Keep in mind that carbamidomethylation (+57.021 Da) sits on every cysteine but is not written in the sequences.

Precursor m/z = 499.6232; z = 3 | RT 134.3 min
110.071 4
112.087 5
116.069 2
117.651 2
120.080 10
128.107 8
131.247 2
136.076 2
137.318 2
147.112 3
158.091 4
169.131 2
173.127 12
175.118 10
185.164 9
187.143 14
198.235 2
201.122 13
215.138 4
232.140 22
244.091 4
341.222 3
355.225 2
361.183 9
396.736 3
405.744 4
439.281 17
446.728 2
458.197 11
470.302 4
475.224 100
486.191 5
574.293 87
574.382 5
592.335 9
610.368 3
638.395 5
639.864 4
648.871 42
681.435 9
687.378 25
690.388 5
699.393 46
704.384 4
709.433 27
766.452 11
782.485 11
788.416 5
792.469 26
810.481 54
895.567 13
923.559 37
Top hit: VTIRPAATLVNEGR 99%
Molecular formula: C64H113N21O20; Monoisotopic mass: 1495.8471 Da; Mass error: +0.5 ppm; Cleavages seen: 12 of 13; Protein match: Protein mono-ADP-ribosyltransferase PARP14 (PARP14, Q460N5); Position in protein: 364-377; Order not shown by the fragments: P5-A6
Peak labels: 175.118 y1, 232.140 y2, 361.183 y3, 475.224 y4, 574.293 y5, 687.378 y6, 788.416 y7, 592.335 y11 2+, 648.871 y12 2+, 699.393 y13 2+, 201.122 b2, 470.302 b4, 638.395 b6, 709.433 b7, 810.481 b8, 405.744 b8 2+, 923.559 b9, 158.091 y1-NH3, 458.197 y4-NH3, 639.864 y12-H2O 2+, 690.388 y13-H2O 2+, 792.469 b8-H2O, 396.736 b8-H2O 2+, 173.127 a2, 681.435 a7, 782.485 a8, 895.567 a9, 187.143 int. TI-CO, 215.138 int. TI, 244.091 int. NE, 112.087 imm. R-NH3

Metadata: The sample derives from Homo sapiens. Sample conditions: fraction: 07. The digest was prepared with trypsin. Fragmentation | HCD.